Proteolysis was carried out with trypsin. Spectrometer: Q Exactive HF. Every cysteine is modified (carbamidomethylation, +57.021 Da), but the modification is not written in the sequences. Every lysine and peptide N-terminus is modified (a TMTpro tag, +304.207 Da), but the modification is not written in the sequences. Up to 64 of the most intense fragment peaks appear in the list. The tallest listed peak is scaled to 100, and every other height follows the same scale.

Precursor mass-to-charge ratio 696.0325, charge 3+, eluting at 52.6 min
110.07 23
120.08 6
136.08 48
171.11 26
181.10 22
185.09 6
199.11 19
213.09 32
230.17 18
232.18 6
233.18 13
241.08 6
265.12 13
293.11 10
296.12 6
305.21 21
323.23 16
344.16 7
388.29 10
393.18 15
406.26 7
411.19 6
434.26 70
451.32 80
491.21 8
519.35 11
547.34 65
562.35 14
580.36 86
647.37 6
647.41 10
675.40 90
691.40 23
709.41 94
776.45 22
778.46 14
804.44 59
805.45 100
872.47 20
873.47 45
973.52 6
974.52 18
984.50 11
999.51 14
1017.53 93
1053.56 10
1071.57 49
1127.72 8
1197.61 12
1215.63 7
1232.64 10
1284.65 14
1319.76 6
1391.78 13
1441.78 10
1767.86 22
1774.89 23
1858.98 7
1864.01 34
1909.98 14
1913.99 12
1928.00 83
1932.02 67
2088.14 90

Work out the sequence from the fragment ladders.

With m/z 696.0325 and charge 3+, the precursor has a neutral mass of 2085.076 Da.

Series: y; read from: C-terminus; start: water plus a proton (19.018):
y1 451.32: +432.30 = K(+304.21)
y2 580.36: +129.04 = E
y3 709.41: +129.05 = E
y4 872.47: +163.06 = Y
y5 973.52: +101.05 = T
End of the y ladder to MH+: 1112.56 = a stretch that the mass alone does not identify

b series | from N-terminus | start H+ (1.007):
b1 434.26: +433.25 = E with the terminal +304.21
b2 547.34: +113.08 = L/I
b3 675.40: +128.06 = Q
b4 804.44: +129.04 = E

b 804.44 plus y 973.52 differs from the neutral mass plus two protons by 309.13 = a stretch that the mass alone does not identify

The steps fix ELQE(309.13 Da)TYEEK, where a mass stands for residues that they leave open. Mass does not tell L from I, so L stands for either.

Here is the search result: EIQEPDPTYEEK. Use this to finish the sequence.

Gap 309.13 -> PDP (309.132)
Calculated mass 2085.076 Da; observed 2085.076 Da.

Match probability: 99%
Ions assigned: 709.41 [y3]; 675.40 [b3]; 580.36 [y2]; 451.32 [y1]; 434.26 [b1]; 547.34 [b2]; 804.44 [b4]; 136.08 [imm. Y]; 213.09 [internal PD]; 171.11 [internal PT-CO]; 691.40 [y3-H2O]; 181.10 [internal PT-H2O]; 776.45 [a4]; 305.21 [tag ion]; 872.47 [y4]; 199.11 [internal PT]; 562.35 [y2-H2O]; 265.12 [internal TY]; 519.35 [a2]; 293.11 [internal YE]; 647.41 [a3]; 491.21 [internal PTYE]; 406.26 [a1]; 973.52 [y5]; 411.19 [internal PDPT]; 185.09 [internal PD-CO]